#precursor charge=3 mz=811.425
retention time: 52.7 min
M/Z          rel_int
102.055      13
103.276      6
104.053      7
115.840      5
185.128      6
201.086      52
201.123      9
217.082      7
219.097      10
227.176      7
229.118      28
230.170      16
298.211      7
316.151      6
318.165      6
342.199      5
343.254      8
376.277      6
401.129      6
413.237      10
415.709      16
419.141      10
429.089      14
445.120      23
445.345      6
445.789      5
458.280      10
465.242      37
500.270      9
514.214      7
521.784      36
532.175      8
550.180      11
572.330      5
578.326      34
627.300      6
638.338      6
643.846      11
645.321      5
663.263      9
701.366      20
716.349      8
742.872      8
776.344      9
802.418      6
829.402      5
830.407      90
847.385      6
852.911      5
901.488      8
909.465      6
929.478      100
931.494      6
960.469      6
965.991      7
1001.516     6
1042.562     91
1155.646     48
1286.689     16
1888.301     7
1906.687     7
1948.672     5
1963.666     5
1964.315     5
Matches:
  (tmt)-IDNEEVLIMSESDILAIVEA: good, 90%
Mods: a TMT 6/10/11-plex tag on the N-terminus | Formula: C103[13C]4H179N22[15N]O38S | Theoretical neutral mass: 2431.2607 Da | Cleavages seen: 11 of 19
Interpreted peaks: y2 = 219.10; y3 = 318.17; b1 = 343.25; b2 = 458.28; b3 = 572.33; b4 = 701.37; b5 = 830.41; b6 = 929.48; b7 = 1042.56; b8 = 1155.65; b9 = 1286.69; y2-18 = 201.09; y4-18 = 413.24; a5 = 802.42; a6 = 901.49; int. LA = 185.13; int. EV-28 = 201.12; int. SE = 217.08; int. LI = 227.18; int. EV = 229.12; int. ILA = 298.21; int. SDI = 316.15; int. SESD = 419.14; imm E = 102.06; imm M = 104.05; intact tag = 230.17

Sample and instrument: TMT-labelled peptides; LC-MS/MS with Top10 HCD, isolation window 2, stepped collision energy 45, 60 min gradient. Proteins were subjected to digestion with trypsin. Fragmented by HCD.